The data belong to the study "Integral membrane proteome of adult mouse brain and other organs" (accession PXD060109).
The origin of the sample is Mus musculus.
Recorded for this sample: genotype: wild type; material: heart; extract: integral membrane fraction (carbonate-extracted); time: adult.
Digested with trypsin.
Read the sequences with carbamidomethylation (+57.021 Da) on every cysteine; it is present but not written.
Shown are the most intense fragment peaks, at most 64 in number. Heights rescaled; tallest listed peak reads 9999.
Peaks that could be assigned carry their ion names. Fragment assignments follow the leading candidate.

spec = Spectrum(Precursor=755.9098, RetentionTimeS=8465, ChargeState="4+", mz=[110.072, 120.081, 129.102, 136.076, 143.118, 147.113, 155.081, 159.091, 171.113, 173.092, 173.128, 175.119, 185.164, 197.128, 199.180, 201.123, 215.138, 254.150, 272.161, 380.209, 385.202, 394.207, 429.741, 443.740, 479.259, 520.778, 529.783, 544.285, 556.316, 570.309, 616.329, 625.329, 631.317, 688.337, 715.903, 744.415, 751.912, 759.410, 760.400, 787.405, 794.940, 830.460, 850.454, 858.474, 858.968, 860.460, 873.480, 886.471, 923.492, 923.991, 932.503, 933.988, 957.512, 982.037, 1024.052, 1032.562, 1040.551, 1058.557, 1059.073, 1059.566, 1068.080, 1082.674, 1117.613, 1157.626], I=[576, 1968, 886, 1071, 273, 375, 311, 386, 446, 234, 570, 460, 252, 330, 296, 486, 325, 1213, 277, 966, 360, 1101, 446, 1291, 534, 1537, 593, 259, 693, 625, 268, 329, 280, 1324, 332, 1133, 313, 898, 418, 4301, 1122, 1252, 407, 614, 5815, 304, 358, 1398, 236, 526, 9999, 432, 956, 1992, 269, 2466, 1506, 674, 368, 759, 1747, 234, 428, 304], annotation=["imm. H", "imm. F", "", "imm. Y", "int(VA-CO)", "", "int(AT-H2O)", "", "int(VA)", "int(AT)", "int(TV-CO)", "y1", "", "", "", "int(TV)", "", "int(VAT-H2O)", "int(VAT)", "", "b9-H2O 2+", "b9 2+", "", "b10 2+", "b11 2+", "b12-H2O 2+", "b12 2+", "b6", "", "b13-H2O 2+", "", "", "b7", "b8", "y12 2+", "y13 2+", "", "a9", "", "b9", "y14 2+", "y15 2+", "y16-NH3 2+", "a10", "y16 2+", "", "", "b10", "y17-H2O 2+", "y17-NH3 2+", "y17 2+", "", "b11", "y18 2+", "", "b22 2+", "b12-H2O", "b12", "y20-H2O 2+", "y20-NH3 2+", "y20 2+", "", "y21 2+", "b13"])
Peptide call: GGRSSVSGVVATVFGATGFLGRYVVNHLGR, confident
Modified residues: none
Formula: C134H214N42O38
Theoretical neutral mass: 3019.6104 Da
Precursor mass error: -0.1 ppm
Matched intensity: 87%
Backbone bonds with an ion: 15 of 29
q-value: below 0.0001
Protein: NADH dehydrogenase [ubiquinone] 1 alpha subcomplex subunit 9, mitochondrial (Ndufa9, Q9DC69)
Position in protein: 46-75